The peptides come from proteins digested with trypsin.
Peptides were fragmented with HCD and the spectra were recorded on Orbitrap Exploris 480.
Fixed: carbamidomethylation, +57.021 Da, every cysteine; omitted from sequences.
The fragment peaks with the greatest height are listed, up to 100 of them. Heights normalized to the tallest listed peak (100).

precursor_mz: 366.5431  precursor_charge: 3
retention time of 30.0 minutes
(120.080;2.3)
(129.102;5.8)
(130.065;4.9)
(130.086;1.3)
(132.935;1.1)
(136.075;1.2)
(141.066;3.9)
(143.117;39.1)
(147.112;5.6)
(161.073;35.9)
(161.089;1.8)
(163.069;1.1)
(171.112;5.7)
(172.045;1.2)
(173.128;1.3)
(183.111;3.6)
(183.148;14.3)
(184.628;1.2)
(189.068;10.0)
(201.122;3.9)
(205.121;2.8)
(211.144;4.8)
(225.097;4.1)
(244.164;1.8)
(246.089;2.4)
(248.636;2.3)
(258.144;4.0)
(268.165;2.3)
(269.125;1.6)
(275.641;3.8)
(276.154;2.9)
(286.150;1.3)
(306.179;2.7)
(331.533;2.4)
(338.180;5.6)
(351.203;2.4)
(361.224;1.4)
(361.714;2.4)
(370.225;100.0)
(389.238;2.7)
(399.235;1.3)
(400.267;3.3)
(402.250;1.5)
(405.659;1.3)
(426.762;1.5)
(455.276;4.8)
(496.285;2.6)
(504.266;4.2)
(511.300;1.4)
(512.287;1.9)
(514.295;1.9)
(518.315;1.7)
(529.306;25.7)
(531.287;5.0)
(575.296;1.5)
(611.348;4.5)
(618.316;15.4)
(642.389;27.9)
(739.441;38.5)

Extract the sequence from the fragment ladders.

With m/z 366.5431 and charge 3+, the precursor has a neutral mass of 1096.607 Da.

y ions, from the C-terminus, starting at water plus a proton (19.018):
y1 147.112: +128.094 = K
y2 244.164: +97.052 = P
y3 400.267: +156.103 = R
y4 529.306: +129.039 = E
y5 642.389: +113.083 = L/I
y6 739.441: +97.052 = P
Intact peptide (MH+) less the final y ion: 358.17 = an open gap

Stepping through the b ions from the N-terminus, beginning from a proton (1.007):
b2 189.068: +188.061 = possibly G + M, or S + T
b3 246.089: +57.021 = G

Across the two ladders, b 246.089 to the complement of y 739.441: 113.09 = L/I

These steps get as far as (188.061 Da)GLPLERPK, leaving the gaps open. Mass does not tell L from I, so L stands for either.

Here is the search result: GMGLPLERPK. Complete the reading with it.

GM accounts for the 188.061 gap (calc. 188.062).
Peptide mass: 1096.606 Da (calculated).

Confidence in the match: confident
Fragment ions:
y6^2+ 370.23
int. GL-CO 143.12
y6 739.44
a2 161.07
y5 642.39
y4 529.31
int. LP-CO 183.15
b2 189.07
y1-H2O 129.10
int. GL 171.11
y1 147.11
int. LP 211.14
y8^2+ 455.28
y3 400.27
int. PLER 496.29
b3 246.09
y6-NH3^2+ 361.71
int. GLP 268.17
y2 244.16
y7^2+ 426.76
y4-H2O 511.30
y1-NH3 130.09
int. ER 286.15
int. LER 399.24